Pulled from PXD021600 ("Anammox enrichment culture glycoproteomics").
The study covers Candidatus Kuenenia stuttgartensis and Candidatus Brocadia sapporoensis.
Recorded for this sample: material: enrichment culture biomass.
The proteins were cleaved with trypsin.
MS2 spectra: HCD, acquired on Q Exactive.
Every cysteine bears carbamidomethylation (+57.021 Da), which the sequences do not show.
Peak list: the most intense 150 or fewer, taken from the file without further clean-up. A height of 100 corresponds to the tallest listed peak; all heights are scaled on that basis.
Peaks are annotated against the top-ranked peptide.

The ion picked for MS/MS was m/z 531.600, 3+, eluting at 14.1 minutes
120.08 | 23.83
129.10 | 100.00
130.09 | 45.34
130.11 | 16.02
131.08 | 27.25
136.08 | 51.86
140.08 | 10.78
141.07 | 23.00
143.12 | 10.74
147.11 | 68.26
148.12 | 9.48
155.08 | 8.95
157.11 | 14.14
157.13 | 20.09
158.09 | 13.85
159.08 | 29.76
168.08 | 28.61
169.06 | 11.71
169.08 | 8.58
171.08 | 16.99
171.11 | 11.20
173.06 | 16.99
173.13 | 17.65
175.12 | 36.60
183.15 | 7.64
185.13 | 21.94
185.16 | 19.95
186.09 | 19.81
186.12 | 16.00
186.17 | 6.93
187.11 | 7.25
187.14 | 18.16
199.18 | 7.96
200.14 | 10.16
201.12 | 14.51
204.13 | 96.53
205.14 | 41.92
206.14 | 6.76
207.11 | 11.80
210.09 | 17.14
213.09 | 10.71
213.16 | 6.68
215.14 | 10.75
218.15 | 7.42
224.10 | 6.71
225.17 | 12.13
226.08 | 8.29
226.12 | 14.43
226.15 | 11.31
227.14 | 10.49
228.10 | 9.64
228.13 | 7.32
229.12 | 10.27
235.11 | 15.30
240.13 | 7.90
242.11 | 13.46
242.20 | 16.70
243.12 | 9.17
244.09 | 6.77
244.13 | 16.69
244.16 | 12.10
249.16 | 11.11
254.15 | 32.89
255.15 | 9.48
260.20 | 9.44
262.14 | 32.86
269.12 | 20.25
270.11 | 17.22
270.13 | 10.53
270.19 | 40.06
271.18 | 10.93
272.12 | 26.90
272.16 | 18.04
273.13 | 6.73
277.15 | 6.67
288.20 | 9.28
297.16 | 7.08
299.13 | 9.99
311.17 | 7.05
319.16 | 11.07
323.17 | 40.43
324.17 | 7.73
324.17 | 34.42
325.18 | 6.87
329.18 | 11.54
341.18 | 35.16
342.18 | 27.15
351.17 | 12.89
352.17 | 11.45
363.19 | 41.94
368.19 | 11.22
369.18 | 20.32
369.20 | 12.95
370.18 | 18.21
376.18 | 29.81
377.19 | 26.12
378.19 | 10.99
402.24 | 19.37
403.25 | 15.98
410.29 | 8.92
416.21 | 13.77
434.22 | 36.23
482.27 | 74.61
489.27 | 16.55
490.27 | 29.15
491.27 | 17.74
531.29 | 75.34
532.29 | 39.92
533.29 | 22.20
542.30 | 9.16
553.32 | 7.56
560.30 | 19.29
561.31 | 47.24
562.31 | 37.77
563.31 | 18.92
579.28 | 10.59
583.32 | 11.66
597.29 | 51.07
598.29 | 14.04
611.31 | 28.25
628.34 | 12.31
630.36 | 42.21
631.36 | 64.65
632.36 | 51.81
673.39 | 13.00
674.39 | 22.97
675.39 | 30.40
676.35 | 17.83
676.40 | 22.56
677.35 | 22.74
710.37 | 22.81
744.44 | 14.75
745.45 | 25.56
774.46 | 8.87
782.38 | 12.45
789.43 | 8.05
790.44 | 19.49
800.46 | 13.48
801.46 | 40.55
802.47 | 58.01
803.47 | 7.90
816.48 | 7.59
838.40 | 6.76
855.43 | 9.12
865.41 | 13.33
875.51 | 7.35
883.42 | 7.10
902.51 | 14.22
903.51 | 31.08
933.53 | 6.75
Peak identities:
m/z 147.11: y1+ +K
m/z 262.14: y2+ +D
m/z 363.19: y3+ +T
m/z 434.22: y4+ +A
m/z 597.29: y5+ +Y
m/z 710.37: y6+ +I
m/z 270.19: b2+ +RL
m/z 482.27: b4+ +PD
m/z 611.31: b5+ +E
m/z 782.38: b7+ +NG
m/z 883.42: b8+ +T
m/z 129.10: y1-H2O+
m/z 130.09: y1-NH3+
m/z 244.13: y2-H2O+
m/z 416.21: y4-H2O+
m/z 579.28: y5-H2O+
m/z 175.12: b3-H2O++
m/z 297.16: b5-H2O++
m/z 865.41: b8-H2O+
m/z 242.20: a2+
m/z 583.32: a5+
m/z 855.43: a8+
m/z 254.15: int(GTI-H2O)
m/z 272.16: int(GTI)
m/z 136.08: immonium Y
m/z 130.11: y1-H2O+ isotope
m/z 148.12: y1+ isotope
m/z 255.15: int(GTI-H2O) isotope
m/z 598.29: y5+ isotope
Sequences that fit:
#1 RLPDENGTIYATDK, firm
Molecular formula: C68H109N19O25; Intensity explained: 27%; Cleavages seen: 10 of 13; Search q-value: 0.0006; Order not shown by the fragments: R1-L2, P3-D4, N6-G7